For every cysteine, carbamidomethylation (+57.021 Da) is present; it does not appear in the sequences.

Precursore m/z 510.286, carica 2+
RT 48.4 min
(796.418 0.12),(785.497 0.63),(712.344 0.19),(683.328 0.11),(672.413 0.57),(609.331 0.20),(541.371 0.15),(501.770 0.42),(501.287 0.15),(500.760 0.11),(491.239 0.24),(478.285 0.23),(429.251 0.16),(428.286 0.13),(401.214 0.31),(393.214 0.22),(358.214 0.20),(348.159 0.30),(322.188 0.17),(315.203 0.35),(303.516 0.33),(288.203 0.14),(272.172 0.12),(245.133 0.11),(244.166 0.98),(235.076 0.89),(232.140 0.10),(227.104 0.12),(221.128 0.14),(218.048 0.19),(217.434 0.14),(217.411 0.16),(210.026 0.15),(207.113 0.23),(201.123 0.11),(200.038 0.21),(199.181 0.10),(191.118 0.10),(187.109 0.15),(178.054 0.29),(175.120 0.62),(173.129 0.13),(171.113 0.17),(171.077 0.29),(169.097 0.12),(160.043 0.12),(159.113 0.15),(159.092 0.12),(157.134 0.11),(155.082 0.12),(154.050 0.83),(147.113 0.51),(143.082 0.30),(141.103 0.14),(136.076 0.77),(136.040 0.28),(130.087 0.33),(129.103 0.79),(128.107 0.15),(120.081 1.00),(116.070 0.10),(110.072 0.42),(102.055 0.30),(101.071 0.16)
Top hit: SM[Oxidation]IMILAPK [99%]
PTMs: oxidation on M2
Theoretical neutral mass: 1018.5555 Da
Share of listed intensity explained: 39%
Backbone bonds with an ion: 7 of 8
Neutral mass: 1018.557 Da
Order not fixed by the main ion series: S1-M2
Peak identities: 244.166 y2, 235.076 b2, 129.103 y1-H2O, 785.497 y7, 672.413 y6, 147.113 y1, 501.770 precursor-NH3++, 315.203 y3, 130.087 y1-NH3, 348.159 b3, 171.077 b2-CH4SO, 478.285 precursor-CH4SO++, 358.214 internal IMI, 429.251 internal MILA, 541.371 y5, 428.286 y4

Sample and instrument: Species of origin: Cohnella sp. Sample conditions: strain: 56 VKM B-36720; genome: JAZDQE000000000; material: culture supernatant (secretome); extract: in-gel tryptic digest. Digestion enzyme: trypsin. These are HCD spectra acquired on Q Exactive HF.